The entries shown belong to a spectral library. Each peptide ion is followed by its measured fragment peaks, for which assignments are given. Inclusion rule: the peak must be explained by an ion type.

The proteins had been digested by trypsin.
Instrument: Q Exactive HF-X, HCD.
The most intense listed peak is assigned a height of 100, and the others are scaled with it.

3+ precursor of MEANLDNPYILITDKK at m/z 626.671
| 102.057 | 11 | = immonium E
| 104.054 | 81 | = immonium M
| 129.104 | 32 | = y1-H2O
| 130.088 | 11 | = y1-NH3
| 136.077 | 32 | = immonium Y
| 147.115 | 24 | = y1
| 184.110 | 6 | = internal NP-CO
| 186.090 | 31 | = internal AN
| 199.183 | 10 | = internal IL-CO
| 200.142 | 14 | = internal NL-CO
| 201.089 | 8 | = internal EA
| 212.106 | 40 | = internal NP
| 227.178 | 14 | = internal IL
| 228.139 | 16 | = internal NL
| 233.098 | 100 | = a2
| 233.131 | 21 | = internal PY-CO
| 257.200 | 7 | = y2-H2O
| 261.094 | 87 | = b2
| 261.126 | 16 | = internal PY
| 275.211 | 38 | = y2
| 297.123 | 13 | = internal EAN-H2O
| 299.174 | 9 | = internal ANL
| 315.134 | 11 | = internal EAN
| 332.131 | 22 | = b3
| 345.181 | 6 | = internal TDK
| 374.210 | 6 | = internal PYI
| 390.239 | 14 | = y3
| 446.175 | 9 | = b4
| 491.288 | 44 | = y4
| 545.835 | 26 | = y9++
| 559.262 | 9 | = b5
| 604.373 | 38 | = y5
| 660.376 | 14 | = y11++
| 674.294 | 10 | = b6
| 716.911 | 11 | = y12++
| 717.460 | 71 | = y6
| 771.305 | 16 | = b7-NH3
| 788.331 | 27 | = b7
| 809.454 | 21 | = y14++
| 830.544 | 51 | = y7
| 873.976 | 9 | = y15++
| 885.388 | 6 | = b8
| 993.614 | 18 | = y8
| 1031.432 | 7 | = b9-NH3
| 1090.662 | 51 | = y9
| 1204.701 | 19 | = y10
| 1319.735 | 16 | = y11
Confidence: high, 99%

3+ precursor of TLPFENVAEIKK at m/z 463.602
| 102.056 | 2 | = immonium E
| 120.082 | 9 | = immonium F
| 129.104 | 29 | = y1-H2O
| 130.088 | 8 | = y1-NH3
| 147.115 | 15 | = y1
| 187.146 | 100 | = a2
| 197.131 | 3 | = b2-H2O
| 215.142 | 18 | = b2
| 275.211 | 7 | = y2
| 285.159 | 3 | = internal NVA
| 300.159 | 3 | = internal VAE
| 374.176 | 6 | = internal PFE
| 388.297 | 6 | = y3
| 392.226 | 9 | = y10+++
| 488.217 | 11 | = internal PFEN
| 499.329 | 3 | = y4-H2O
| 517.342 | 7 | = y4
| 539.308 | 4 | = y9++
| 579.323 | 3 | = y10-NH3++
| 587.289 | 7 | = internal PFENV
| 587.834 | 34 | = y10++
| 687.444 | 2 | = y6
| 801.495 | 7 | = y7
| 930.535 | 14 | = y8
| 1077.605 | 10 | = y9
Confidence: high, 99%

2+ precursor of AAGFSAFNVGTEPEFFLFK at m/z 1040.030
| 115.088 | 5 | = a2
| 120.082 | 42 | = immonium F
| 129.104 | 34 | = y1-H2O
| 143.084 | 6 | = b2
| 147.114 | 15 | = y1
| 200.105 | 19 | = b3
| 274.122 | 7 | = internal GFS-H2O
| 292.133 | 9 | = internal GFS
| 294.185 | 19 | = y2
| 319.181 | 23 | = a4
| 347.178 | 10 | = b4
| 406.213 | 7 | = a5
| 407.269 | 15 | = y3
| 416.198 | 12 | = b5-H2O
| 434.210 | 14 | = b5
| 477.249 | 9 | = a6
| 487.234 | 16 | = b6-H2O
| 505.246 | 16 | = b6
| 521.242 | 7 | = internal PEFF
| 554.341 | 19 | = y4
| 652.311 | 6 | = b7
| 701.406 | 14 | = y5
| 748.351 | 8 | = b8-H2O
| 749.337 | 7 | = b8-NH3
| 766.353 | 9 | = b8
| 848.402 | 12 | = b9-NH3
| 865.426 | 20 | = b9
| 927.507 | 59 | = y7
| 1023.480 | 8 | = b11
| 1056.545 | 10 | = y8
| 1157.593 | 17 | = y9
| 1214.626 | 100 | = y10
| 1313.683 | 21 | = y11
| 1314.697 | 23 | = y11 isotope
| 1427.735 | 32 | = y12
| 1574.788 | 20 | = y13
| 1645.848 | 8 | = y14
| 1732.867 | 7 | = y15
Confidence: high, 99%